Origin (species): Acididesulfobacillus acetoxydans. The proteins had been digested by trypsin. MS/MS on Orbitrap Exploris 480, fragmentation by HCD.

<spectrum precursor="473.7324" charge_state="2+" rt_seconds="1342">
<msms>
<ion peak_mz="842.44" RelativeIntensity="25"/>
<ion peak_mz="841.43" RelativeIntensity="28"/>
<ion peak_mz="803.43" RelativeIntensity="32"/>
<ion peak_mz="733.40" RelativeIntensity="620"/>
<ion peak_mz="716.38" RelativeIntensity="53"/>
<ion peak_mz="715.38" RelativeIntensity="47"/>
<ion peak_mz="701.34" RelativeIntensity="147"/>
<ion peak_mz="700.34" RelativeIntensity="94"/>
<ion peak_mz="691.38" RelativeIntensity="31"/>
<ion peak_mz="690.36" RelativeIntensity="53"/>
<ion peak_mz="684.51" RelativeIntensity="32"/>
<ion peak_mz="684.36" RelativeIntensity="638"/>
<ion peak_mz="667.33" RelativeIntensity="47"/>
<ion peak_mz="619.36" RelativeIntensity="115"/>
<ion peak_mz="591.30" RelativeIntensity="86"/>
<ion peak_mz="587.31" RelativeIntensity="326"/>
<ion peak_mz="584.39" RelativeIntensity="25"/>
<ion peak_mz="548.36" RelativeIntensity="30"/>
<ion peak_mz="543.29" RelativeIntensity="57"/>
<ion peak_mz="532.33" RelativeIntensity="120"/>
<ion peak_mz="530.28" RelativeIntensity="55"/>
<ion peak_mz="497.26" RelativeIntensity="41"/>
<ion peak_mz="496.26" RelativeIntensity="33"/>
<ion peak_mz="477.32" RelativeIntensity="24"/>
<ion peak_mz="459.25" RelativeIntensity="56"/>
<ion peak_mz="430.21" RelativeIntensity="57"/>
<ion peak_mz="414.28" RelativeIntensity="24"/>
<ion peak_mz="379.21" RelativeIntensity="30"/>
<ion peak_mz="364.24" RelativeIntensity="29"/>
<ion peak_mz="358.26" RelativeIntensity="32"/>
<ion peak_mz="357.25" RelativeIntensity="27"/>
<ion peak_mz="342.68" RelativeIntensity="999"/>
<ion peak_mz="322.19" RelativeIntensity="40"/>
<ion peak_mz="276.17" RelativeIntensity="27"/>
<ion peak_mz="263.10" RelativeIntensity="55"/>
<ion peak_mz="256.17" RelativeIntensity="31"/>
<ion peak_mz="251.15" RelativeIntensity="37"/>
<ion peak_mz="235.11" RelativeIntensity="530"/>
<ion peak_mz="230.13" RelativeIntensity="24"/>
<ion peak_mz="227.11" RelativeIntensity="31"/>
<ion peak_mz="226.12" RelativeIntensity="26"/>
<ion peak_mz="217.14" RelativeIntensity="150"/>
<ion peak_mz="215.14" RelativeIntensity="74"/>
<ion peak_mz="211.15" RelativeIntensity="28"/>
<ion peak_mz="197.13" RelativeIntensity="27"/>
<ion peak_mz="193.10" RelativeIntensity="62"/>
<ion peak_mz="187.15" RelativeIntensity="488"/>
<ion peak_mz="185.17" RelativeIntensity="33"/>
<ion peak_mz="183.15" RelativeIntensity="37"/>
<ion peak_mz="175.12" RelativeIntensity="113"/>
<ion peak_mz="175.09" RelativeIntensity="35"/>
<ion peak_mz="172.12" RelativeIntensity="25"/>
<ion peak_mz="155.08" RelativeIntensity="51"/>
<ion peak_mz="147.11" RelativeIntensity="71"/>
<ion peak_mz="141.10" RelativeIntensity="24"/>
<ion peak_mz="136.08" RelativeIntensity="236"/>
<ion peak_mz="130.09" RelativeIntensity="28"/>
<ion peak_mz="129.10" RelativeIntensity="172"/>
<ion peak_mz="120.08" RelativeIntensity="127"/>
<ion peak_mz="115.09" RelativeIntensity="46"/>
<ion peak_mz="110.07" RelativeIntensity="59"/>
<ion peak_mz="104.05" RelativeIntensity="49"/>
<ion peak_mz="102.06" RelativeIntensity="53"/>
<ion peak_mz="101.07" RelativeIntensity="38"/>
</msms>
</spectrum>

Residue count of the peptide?
8 amino acid residues.

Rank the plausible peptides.
DFPGAHFR
How sure: 99%

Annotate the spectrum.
{"110.07": "imm H", "120.08": "imm F", "155.08": "internal PG", "175.12": "y1", "235.11": "a2", "263.10": "b2", "322.19": "y2", "342.68": "y6^2+", "459.25": "y3", "530.28": "y4", "587.31": "y5", "667.33": "y6-NH3", "684.36": "y6"}

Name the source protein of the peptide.
Phosphoribosylamine--glycine ligase (purD, A0A8S0WN31), residues 403 to 410.

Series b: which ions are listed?
b2.

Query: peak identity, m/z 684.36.
The ion y6 accounts for m/z 684.36: the last 6 residues (PGAHFR), charge 1+.

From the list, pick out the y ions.
y1, y2, y3, y4, y5 and y6.